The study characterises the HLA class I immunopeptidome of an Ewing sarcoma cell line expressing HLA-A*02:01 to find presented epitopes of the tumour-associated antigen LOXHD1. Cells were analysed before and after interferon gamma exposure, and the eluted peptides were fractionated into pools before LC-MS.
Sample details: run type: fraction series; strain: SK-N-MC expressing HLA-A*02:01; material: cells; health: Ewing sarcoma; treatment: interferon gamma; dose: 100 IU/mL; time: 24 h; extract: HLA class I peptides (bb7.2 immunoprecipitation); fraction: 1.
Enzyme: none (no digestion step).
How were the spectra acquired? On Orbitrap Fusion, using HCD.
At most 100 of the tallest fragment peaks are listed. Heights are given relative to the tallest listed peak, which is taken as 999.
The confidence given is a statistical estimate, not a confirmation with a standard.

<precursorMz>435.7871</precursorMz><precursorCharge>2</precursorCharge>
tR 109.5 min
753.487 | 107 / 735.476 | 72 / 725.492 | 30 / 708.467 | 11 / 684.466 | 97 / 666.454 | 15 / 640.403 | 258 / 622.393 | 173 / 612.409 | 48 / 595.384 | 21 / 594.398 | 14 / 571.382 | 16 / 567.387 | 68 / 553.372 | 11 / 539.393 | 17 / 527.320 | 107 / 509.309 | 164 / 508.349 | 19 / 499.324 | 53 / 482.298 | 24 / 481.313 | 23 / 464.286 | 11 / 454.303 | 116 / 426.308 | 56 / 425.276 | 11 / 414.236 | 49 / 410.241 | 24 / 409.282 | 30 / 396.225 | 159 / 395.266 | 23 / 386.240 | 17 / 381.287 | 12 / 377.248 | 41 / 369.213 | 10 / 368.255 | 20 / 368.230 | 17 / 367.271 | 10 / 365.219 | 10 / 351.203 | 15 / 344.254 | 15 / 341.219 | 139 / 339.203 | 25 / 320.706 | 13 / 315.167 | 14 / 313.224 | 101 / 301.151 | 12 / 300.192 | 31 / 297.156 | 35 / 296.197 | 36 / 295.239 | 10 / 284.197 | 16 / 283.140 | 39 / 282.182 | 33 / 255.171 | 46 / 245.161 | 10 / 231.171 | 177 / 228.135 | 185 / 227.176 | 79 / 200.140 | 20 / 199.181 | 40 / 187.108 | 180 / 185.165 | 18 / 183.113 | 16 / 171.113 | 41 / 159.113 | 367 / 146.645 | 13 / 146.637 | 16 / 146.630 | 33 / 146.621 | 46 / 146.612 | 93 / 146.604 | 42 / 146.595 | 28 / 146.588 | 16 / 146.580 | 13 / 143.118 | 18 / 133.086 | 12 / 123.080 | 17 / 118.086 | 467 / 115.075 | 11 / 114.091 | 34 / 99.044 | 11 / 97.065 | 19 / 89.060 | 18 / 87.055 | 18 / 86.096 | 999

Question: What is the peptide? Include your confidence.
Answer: SVIGGLLLV
Reliability: 0.99

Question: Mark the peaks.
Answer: 86.096 imm L/I; 118.086 y1; 143.118 internal-IG-CO; 159.113 a2; 171.113 internal-IG; 187.108 b2; 199.181 internal-LL-CO; 227.176 internal-LL; 228.135 internal-IGG; 231.171 y2; 282.182 b3-H2O; 284.197 internal-GLL; 300.192 b3; 339.203 b4-H2O; 341.219 internal-IGGL; 344.254 y3; 386.240 a5; 396.225 b5-H2O; 414.236 b5; 499.324 a6; 509.309 b6-H2O; 527.320 b6; 571.382 y6; 612.409 a7; 622.393 b7-H2O; 640.403 b7; 684.466 y7; 725.492 a8; 735.476 b8-H2O; 753.487 b8

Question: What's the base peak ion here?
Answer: m/z: 86.096 | Ion: imm L/I | Description: the immonium ion of leucine or isoleucine

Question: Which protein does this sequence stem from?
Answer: Surfeit locus protein 4 (SURF4, O15260), residues 244 to 252.